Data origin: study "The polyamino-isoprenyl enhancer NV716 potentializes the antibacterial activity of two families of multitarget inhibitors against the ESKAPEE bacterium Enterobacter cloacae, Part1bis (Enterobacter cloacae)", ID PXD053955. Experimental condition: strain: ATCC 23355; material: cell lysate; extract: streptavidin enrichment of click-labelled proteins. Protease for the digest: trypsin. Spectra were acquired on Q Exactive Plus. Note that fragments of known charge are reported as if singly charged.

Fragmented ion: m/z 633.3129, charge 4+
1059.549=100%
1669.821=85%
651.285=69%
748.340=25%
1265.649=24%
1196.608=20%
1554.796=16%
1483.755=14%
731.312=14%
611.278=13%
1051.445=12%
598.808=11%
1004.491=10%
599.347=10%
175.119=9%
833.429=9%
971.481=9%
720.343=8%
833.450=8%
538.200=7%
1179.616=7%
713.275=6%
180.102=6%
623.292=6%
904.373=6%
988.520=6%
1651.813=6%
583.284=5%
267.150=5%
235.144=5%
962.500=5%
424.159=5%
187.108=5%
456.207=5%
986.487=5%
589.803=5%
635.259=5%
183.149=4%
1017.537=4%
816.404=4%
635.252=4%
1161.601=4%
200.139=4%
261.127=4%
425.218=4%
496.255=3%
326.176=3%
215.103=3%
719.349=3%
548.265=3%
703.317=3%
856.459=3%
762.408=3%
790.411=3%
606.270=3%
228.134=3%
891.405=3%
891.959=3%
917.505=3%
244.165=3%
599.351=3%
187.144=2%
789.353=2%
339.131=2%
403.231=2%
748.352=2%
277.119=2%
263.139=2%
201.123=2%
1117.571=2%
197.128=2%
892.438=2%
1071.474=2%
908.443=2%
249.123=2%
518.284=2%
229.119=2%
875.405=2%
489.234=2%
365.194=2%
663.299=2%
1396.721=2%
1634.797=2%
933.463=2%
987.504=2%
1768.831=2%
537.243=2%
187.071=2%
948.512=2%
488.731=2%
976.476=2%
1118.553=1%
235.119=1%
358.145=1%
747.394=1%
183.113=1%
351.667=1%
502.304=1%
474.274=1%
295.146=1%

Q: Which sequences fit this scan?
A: INHGDNPLDASTVHPEAYPVVER (very strong, 99%)

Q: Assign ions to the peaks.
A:
175.12  y1
183.11  internal-TV-18
187.07  internal-DA
197.13  internal-PV
200.14  a2
201.12  internal-TV
228.13  b2
229.12  internal-LD
235.12  internal-HP
365.19  b3
403.23  y3
424.16  internal-NHGD
425.22  internal-STVH
488.73  b9(2+)
489.23  b9(2+) 13C
502.30  y4
537.24  b5
589.80  y10-18(2+)
598.81  y10(2+)
599.35  y5
623.29  a6
651.29  b6
720.34  a7
731.31  b7-17
748.34  b7
833.45  y7
891.96  y16(2+)
962.50  y8
1059.55  y9
1196.61  y10
1396.72  y12
1483.76  y13
1554.80  y14
1651.81  y15-18
1669.82  y15
1768.83  b17

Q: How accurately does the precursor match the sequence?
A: Against the calculated m/z of 633.3135, the error is -0.9 ppm.

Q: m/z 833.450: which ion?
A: m/z 833.450 corresponds to y7, i.e. the last 7 residues (AYPVVER), charge 1+.